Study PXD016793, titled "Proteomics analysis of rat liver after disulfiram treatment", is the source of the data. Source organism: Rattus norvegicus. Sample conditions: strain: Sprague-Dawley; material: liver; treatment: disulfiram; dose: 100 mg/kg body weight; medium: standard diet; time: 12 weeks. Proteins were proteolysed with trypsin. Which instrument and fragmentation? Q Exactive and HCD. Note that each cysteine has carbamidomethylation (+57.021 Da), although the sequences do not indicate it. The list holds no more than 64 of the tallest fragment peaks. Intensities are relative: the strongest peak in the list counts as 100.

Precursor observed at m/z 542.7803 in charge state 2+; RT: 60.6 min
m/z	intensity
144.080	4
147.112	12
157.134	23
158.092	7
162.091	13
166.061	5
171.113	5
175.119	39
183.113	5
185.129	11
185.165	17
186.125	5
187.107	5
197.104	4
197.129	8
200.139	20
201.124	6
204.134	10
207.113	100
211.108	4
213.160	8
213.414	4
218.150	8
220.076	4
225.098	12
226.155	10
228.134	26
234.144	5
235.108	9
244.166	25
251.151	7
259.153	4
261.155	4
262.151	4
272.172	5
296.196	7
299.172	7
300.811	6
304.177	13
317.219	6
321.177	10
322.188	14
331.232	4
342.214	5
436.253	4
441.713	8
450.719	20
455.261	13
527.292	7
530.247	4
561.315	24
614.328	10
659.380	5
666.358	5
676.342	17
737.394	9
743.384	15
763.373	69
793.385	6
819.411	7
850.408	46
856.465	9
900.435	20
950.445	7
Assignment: ALHSDWLSR (confident)
PTMs: none; Calculated mass: 1083.5461 Da; Precursor mass error: -0.1 ppm; Intensity explained: 33%; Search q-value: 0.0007; Protein match: N(4)-(Beta-N-acetylglucosaminyl)-L-asparaginase (Aga, P30919); Location: 153-161; Species: Rattus norvegicus; Measured neutral mass: 1083.546 Da; Residues whose order the peaks leave open: A1-L2, W6-L7
Peak identities:
144.080	4	?
147.112	12	?
157.134	23	a2+
158.092	7	y1-NH3+
162.091	13	?
166.061	5	?
171.113	5	?
175.119	39	y1+
183.113	5	?
185.129	11	b2+
185.165	17	?
186.125	5	?
187.107	5	?
197.104	4	?
197.129	8	?
200.139	20	?
201.124	6	?
204.134	10	?
207.113	100	?
211.108	4	?
213.160	8	?
213.414	4	?
218.150	8	?
220.076	4	?
225.098	12	?
226.155	10	?
228.134	26	?
234.144	5	?
235.108	9	?
244.166	25	?
251.151	7	?
259.153	4	?
261.155	4	?
262.151	4	y2+
272.172	5	?
296.196	7	?
299.172	7	?
300.811	6	?
304.177	13	b3-H2O+
317.219	6	?
321.177	10	?
322.188	14	b3+
331.232	4	?
342.214	5	?
436.253	4	?
441.713	8	y7-H2O++
450.719	20	y7++
455.261	13	?
527.292	7	?
530.247	4	?
561.315	24	y4+
614.328	10	?
659.380	5	?
666.358	5	?
676.342	17	y5+
737.394	9	?
743.384	15	?
763.373	69	y6+
793.385	6	?
819.411	7	?
850.408	46	?
856.465	9	?
900.435	20	y7+
950.445	7	?